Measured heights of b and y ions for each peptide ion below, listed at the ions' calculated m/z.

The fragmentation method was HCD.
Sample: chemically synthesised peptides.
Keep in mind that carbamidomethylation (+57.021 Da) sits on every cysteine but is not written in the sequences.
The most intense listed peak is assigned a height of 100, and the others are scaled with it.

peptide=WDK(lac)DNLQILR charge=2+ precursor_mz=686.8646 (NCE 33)
(1186.643) 100 "y9",
(1071.616) 76 "y8",
(871.500) 88 "y7",
(844.384) 2 "b6",
(756.473) 59 "y6",
(731.299) 1 "b5",
(642.430) 24 "y5",
(617.257) 3 "b4",
(536.311) 4 "y8^2+",
(529.346) 39 "y4",
(502.230) 12 "b3",
(401.287) 34 "y3",
(302.114) 11 "b2",
(288.203) 36 "y2",
(175.119) 60 "y1"

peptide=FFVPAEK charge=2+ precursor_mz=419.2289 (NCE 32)
(690.382) 14 "y6",
(543.314) 42 "y5",
(444.245) 100 "y4",
(347.193) 14 "y3",
(295.144) 32 "b2",
(276.155) 21 "y2",
(147.113) 16 "y1"

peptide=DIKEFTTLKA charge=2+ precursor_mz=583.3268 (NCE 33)
(948.504) 7 "b8",
(937.535) 22 "y8",
(835.420) 6 "b7",
(809.440) 32 "y7",
(734.372) 3 "b6",
(680.398) 19 "y6",
(633.324) 6 "b5",
(538.803) 1 "b9^2+",
(533.329) 11 "y5",
(525.813) 30 "y9^2+",
(486.256) 18 "b4",
(469.271) 70 "y8^2+",
(432.282) 9 "y4",
(357.213) 7 "b3",
(331.234) 11 "y3",
(229.118) 14 "b2",
(218.150) 100 "y2"

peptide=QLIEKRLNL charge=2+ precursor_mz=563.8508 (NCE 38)
(998.636) 13 "y8",
(885.552) 100 "y7",
(772.468) 98 "y6",
(643.425) 64 "y5",
(515.330) 19 "y4",
(499.821) 4 "y8^2+",
(498.303) 20 "b8^2+",
(443.279) 6 "y7^2+",
(386.737) 7 "y6^2+",
(355.234) 5 "b3",
(246.145) 3 "y2",
(242.150) 15 "b2",
(132.102) 6 "y1"

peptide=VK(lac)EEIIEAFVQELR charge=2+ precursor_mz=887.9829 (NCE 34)
(1675.890) 2 "y13",
(1475.774) 79 "y12",
(1346.731) 45 "y11",
(1217.689) 43 "y10",
(1104.605) 100 "y9",
(991.521) 73 "y8",
(862.478) 48 "y7",
(791.441) 24 "y6",
(784.445) 1 "b6",
(671.361) 8 "b5",
(644.373) 15 "y5",
(558.277) 24 "b4",
(545.304) 13 "y4",
(429.234) 29 "b3",
(417.246) 6 "y3",
(300.192) 61 "b2",
(288.203) 17 "y2",
(175.119) 15 "y1"